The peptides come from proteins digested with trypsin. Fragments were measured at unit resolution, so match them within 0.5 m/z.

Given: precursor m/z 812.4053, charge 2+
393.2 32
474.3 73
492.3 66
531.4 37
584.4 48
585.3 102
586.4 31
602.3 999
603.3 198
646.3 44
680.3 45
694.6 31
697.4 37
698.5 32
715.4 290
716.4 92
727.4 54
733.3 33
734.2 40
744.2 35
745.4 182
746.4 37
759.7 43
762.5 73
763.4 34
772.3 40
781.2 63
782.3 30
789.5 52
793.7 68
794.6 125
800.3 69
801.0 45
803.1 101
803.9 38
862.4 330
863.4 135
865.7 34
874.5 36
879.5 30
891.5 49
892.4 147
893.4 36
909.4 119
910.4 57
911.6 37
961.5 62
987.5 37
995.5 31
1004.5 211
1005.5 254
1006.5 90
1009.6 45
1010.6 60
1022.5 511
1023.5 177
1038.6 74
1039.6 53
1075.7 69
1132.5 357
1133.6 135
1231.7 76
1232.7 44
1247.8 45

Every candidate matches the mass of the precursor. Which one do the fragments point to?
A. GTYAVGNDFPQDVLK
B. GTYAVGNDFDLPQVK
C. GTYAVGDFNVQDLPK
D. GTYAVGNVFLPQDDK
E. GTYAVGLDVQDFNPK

D - GTYAVGNVFLPQDDK. Match counts for b and y ions: 10 for A, 8 for B, 6 for C, 14 for D and 7 for E.

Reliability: secure
Matched peaks:
| m/z | ion |
|---|---|
| 393.2 | b4 |
| 474.3 | b5-H2O |
| 492.3 | b5 |
| 531.4 | b6-H2O |
| 584.4 | y5-H2O |
| 585.3 | y5-NH3 |
| 586.4 | y5-NH3 iso1 |
| 602.3 | y5 |
| 603.3 | y5 iso1 |
| 646.3 | b7-NH3 |
| 697.4 | y6-H2O |
| 715.4 | y6 |
| 716.4 | y6 iso1 |
| 733.3 | y13^2+ |
| 745.4 | b8-NH3 |
| 746.4 | b8-NH3 iso1 |
| 762.5 | b8 |
| 763.4 | b8 iso1 |
| 862.4 | y7 |
| 863.4 | y7 iso1 |
| 891.5 | b9-H2O |
| 892.4 | b9-NH3 |
| 893.4 | b9-NH3 iso1 |
| 909.4 | b9 |
| 910.4 | b9 iso1 |
| 961.5 | y8 |
| 1004.5 | b10-H2O |
| 1005.5 | b10-NH3 |
| 1006.5 | b10-NH3 iso1 |
| 1022.5 | b10 |
| 1023.5 | b10 iso1 |
| 1075.7 | y9 |
| 1132.5 | y10 |
| 1133.6 | y10 iso1 |
| 1231.7 | y11 |
| 1232.7 | y11 iso1 |
| 1247.8 | b12 |